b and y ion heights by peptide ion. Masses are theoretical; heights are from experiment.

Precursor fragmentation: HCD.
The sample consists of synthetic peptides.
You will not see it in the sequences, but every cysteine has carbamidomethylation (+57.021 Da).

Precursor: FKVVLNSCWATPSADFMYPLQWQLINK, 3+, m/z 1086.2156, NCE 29
```
147.113;6 (y1)
261.156;32 (y2)
276.171;6 (b2)
374.240;15 (y3)
375.239;7 (b3)
474.307;5 (b4)
487.324;17 (y4)
570.332;32 (y9(2+))
587.392;6 (b5)
615.382;13 (y5)
651.864;15 (y10(2+))
653.834;4 (b11(2+))
701.434;3 (b6)
781.395;2 (b14(2+))
788.466;1 (b7)
801.462;22 (y6)
838.909;7 (b15(2+))
929.520;15 (y7)
948.497;4 (b8)
975.993;6 (y16(2+))
1026.517;3 (y17(2+))
1042.604;10 (y8)
1134.576;5 (b9)
1139.657;100 (y9)
1205.614;11 (b10)
1302.720;33 (y10)
1306.661;32 (b11)
1433.761;12 (y11)
1580.829;3 (y12)
1676.810;2 (b15)
1695.856;3 (y13)
```

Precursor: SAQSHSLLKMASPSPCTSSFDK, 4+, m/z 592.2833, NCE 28
```
147.113;10 (y1)
159.076;11 (b2)
262.140;5 (y2)
287.135;2 (b3)
342.664;2 (y6(2+))
409.208;3 (y3)
446.899;8 (b13(3+))
471.205;100 (y8(2+))
475.910;3 (b14(3+))
496.240;11 (y4)
542.284;5 (b10(2+))
577.803;7 (b11(2+))
583.272;30 (y5)
621.319;42 (b12(2+))
653.308;2 (b19(3+))
669.845;4 (b13(2+))
684.320;41 (y6)
711.342;10 (b7)
713.361;57 (b14(2+))
824.426;25 (b8)
844.351;21 (y7)
941.403;48 (y8)
```

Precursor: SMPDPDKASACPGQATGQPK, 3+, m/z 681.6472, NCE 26
```
219.080;20 (b2)
244.166;10 (y2)
365.198;1 (y7(2+))
429.246;4 (y4)
431.159;1 (b4)
442.235;56 (y9(2+))
522.251;11 (y10(2+))
530.293;9 (y5)
580.739;2 (b11(2+))
601.330;20 (y6)
700.851;4 (y14(2+))
729.389;8 (y7)
757.324;1 (b15(2+))
786.410;8 (y8)
806.891;81 (y16(2+))
842.371;1 (b8)
864.404;11 (y17(2+))
883.463;53 (y9)
912.931;100 (y18(2+))
1000.440;6 (b10)
1043.494;4 (y10)
1114.531;2 (y11)
1160.471;10 (b11)
1201.563;2 (y12)
1272.600;1 (y13)
```

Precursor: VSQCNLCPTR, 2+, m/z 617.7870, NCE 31
```
175.119;16 (y1)
187.108;11 (b2)
276.167;5 (y2)
315.166;3 (b3)
373.219;91 (y3)
460.707;5 (y7(2+))
475.197;5 (b4)
524.737;5 (y8(2+))
533.250;81 (y4)
568.253;5 (y9(2+))
646.334;28 (y5)
702.324;1 (b6)
760.377;53 (y6)
920.408;100 (y7)
1048.466;28 (y8)
1135.498;20 (y9)
```

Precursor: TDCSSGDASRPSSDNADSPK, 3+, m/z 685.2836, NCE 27
```
217.082;25 (b2)
244.166;4 (y2)
331.198;8 (y3)
377.113;11 (b3)
464.145;2 (b4)
509.228;1 (y10(2+))
519.201;1 (b10(2+))
587.278;2 (y11(2+))
630.794;8 (y12(2+))
631.305;7 (y6)
666.313;16 (y13(2+))
723.826;11 (y14(2+))
752.337;42 (y15(2+))
795.853;69 (y16(2+))
839.369;100 (y17(2+))
919.385;85 (y18(2+))
920.396;17 (y9)
976.898;14 (y19(2+))
1017.448;4 (y10)
1037.395;1 (b10)
```

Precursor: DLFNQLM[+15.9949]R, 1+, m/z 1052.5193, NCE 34
```
175.119;100 (y1)
229.118;23 (b2)
322.154;4 (y2)
376.187;35 (b3)
490.230;43 (b4)
563.297;4 (y4)
618.288;72 (b5)
731.372;36 (b6)
937.492;30 (y7)
```

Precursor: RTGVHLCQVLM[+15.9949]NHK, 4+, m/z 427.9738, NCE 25
```
147.113;6 (y1)
199.611;1 (y3(2+))
258.156;1 (b2)
273.129;3 (y4(2+))
276.156;12 (b5(2+))
284.172;5 (y2)
315.178;2 (b3)
318.164;3 (b8(3+))
329.671;5 (y5(2+))
332.698;4 (b6(2+))
379.205;2 (y6(2+))
386.863;1 (y9(3+))
388.882;1 (b10(3+))
398.215;8 (y3)
412.713;20 (b7(2+))
414.246;15 (b4)
432.550;4 (y10(3+))
437.894;1 (b11(3+))
443.234;1 (y7(2+))
476.743;100 (b8(2+))
518.262;1 (y13(3+))
521.594;1 (b13(3+))
523.250;7 (y8(2+))
526.277;56 (b9(2+))
545.250;38 (y4)
551.305;10 (b5)
579.792;8 (y9(2+))
582.819;4 (b10(2+))
648.321;1 (y10(2+))
656.337;1 (b11(2+))
658.334;22 (y5)
664.389;4 (b6)
713.358;1 (b12(2+))
757.403;3 (y6)
824.420;2 (b7)
885.461;1 (y7)
952.478;1 (b8)
```

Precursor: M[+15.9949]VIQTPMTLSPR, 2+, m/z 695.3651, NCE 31
```
175.119;6 (y1)
247.111;56 (b2)
272.172;9 (y2)
359.204;11 (y3)
360.195;56 (b3)
401.218;4 (y7(2+))
451.742;1 (y8(2+))
472.288;5 (y4)
488.254;5 (b4)
573.336;7 (y5)
589.301;6 (b5)
704.376;5 (y6)
801.429;100 (y7)
902.476;55 (y8)
1030.535;85 (y9)
1031.526;29 (b9)
1143.619;62 (y10)
1242.688;2 (y11)
```